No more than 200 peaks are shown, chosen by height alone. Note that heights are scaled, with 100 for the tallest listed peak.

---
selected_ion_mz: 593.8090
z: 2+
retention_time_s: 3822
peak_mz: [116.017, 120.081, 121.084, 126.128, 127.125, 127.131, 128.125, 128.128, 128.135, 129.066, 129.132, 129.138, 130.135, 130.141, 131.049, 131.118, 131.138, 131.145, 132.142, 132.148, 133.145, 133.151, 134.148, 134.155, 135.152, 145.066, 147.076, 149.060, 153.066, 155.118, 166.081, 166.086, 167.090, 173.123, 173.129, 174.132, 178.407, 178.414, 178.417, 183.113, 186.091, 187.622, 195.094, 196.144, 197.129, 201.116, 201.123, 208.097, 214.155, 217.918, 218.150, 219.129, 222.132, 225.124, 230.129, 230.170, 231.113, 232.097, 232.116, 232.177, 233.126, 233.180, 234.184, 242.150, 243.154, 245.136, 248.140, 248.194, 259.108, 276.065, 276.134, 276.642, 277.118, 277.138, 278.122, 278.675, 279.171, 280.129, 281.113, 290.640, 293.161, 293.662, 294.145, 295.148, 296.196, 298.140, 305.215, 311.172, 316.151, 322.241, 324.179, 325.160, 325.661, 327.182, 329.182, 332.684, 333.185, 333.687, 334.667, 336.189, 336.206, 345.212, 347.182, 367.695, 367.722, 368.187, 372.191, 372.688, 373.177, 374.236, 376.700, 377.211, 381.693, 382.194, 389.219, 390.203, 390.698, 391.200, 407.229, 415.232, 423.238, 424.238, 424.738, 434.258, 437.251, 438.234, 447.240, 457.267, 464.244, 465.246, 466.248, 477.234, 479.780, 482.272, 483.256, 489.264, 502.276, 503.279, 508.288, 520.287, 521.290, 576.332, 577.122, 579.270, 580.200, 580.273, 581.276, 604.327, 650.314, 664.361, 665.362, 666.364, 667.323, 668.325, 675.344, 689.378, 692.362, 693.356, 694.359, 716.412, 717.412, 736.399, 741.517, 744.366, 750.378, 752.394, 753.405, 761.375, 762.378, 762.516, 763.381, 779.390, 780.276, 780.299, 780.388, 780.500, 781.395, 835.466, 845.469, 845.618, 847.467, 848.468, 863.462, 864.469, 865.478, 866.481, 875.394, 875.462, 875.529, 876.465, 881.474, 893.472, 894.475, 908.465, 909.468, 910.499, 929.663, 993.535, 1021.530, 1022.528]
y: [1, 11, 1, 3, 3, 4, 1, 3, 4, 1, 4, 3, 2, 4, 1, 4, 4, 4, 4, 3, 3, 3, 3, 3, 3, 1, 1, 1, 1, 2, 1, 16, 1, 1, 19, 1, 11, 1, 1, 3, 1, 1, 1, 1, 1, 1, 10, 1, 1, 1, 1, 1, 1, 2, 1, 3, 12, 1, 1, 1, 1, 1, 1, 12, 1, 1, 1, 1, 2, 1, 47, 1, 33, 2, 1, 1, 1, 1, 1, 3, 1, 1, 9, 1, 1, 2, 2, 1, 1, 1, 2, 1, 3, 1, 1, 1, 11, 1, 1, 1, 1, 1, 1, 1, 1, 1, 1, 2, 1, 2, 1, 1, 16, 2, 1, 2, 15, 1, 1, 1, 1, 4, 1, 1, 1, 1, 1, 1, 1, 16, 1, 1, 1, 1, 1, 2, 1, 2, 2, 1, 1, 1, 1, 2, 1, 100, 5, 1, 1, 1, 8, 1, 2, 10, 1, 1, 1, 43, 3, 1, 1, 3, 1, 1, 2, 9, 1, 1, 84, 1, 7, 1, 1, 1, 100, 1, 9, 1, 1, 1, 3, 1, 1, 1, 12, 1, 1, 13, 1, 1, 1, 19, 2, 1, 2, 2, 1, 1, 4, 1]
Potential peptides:
1) [TMTpro]-C[Carbamidomethyl]DISLQF	very high
PTMs: a TMTpro tag on the N-terminus and carbamidomethylation on C1; Chemical formula: C46[13C]7H84N10[15N]2O16S; Theoretical neutral mass: 1185.6025 Da; Error: +0.8 ppm; Intensity explained: 79%; Protein match: X-ray repair cross-complementing protein 5 (XRCC5, P13010); Location: 157-163; Measured neutral mass: 1185.603 Da; Residues the ladder does not order: none
Ion assignments: {"120.081": "Imm-F", "121.084": "Imm-F+i", "126.128": "reporter", "127.125": "reporter", "127.131": "reporter", "128.125": "reporter", "128.128": "reporter", "128.135": "reporter", "129.132": "reporter", "129.138": "reporter", "130.135": "reporter", "130.141": "reporter", "131.138": "reporter", "131.145": "reporter", "132.142": "reporter", "132.148": "reporter", "133.145": "reporter", "133.151": "reporter", "134.148": "reporter", "134.155": "reporter", "135.152": "reporter", "166.086": "y1", "167.090": "y1+i", "173.129": "int IS-28", "174.132": "int IS-28+i", "183.113": "int IS-18", "201.123": "int IS", "214.155": "int LQ-28", "242.150": "int LQ", "243.154": "int LQ+i", "276.134": "y2-18", "277.118": "y2-17", "277.138": "y2-18+i", "278.122": "y2-17+i", "294.145": "y2", "295.148": "y2+i", "298.140": "int DIS-18", "305.215": "cleaved tag", "311.172": "int SLQ-18", "316.151": "int DIS", "329.182": "int SLQ", "389.219": "y3-18", "390.203": "y3-17", "407.229": "y3", "437.251": "a1", "465.246": "b1", "466.248": "b1+i", "477.234": "y4-17", "580.273": "b2", "581.276": "b2+i", "665.362": "a3", "666.364": "a3+i", "675.344": "b3-18", "693.356": "b3", "694.359": "b3+i", "752.394": "a4", "762.378": "b4-18", "763.381": "b4-18+i", "780.388": "b4", "781.395": "b4+i", "865.478": "a5", "866.481": "a5+i", "875.462": "b5-18", "876.465": "b5-18+i", "893.472": "b5", "894.475": "b5+i", "993.535": "a6", "1021.530": "b6", "1022.528": "b6+i"}

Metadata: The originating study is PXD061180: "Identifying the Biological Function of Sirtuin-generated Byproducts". Sample origin: Homo sapiens. Cleaved with trypsin. The instrument was Orbitrap Fusion Lumos, and the fragmentation method was HCD.